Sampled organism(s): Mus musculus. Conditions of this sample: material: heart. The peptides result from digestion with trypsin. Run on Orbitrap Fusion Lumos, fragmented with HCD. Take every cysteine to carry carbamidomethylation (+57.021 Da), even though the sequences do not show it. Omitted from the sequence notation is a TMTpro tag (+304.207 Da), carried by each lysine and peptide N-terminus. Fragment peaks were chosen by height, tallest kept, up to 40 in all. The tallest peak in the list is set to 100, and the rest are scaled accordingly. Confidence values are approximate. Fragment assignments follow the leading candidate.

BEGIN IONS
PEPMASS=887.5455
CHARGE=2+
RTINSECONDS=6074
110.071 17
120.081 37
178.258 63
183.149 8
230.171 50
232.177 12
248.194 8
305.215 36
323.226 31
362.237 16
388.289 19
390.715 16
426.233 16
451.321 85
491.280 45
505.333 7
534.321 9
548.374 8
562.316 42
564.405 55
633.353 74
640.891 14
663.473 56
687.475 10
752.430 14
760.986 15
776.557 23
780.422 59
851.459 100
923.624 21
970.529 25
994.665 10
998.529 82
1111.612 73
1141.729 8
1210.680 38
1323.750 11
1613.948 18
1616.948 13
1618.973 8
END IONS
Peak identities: b6 = 851.459; y1 = 451.321; b7 = 998.529; b4 = 633.353; b8 = 1111.612; b5 = 780.422; y3 = 663.473; y2 = 564.405; b2 = 491.280; b3 = 562.316; b9 = 1210.680; imm. F = 120.081; cleaved tag = 305.215; a7 = 970.529; y4 = 776.557; y5 = 923.624; b1 = 362.237; a5 = 752.430; y6 = 994.665; a3 = 534.321; y7 = 1141.729
Top hit: GEAAFAFIVLK [0.99]
Elemental formula: C73[13C]14H138N14[15N]4O20; Calculated monoisotopic mass: 1773.0686 Da; Precursor error: +4.4 ppm; Share of listed intensity explained: 72%; Bonds covered: 10 of 10; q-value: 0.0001; Source protein: Acetyl-coenzyme A synthetase 2-like, mitochondrial (Acss1, Q99NB1); Measured neutral mass: 1773.076 Da; Residues the ladder does not order: none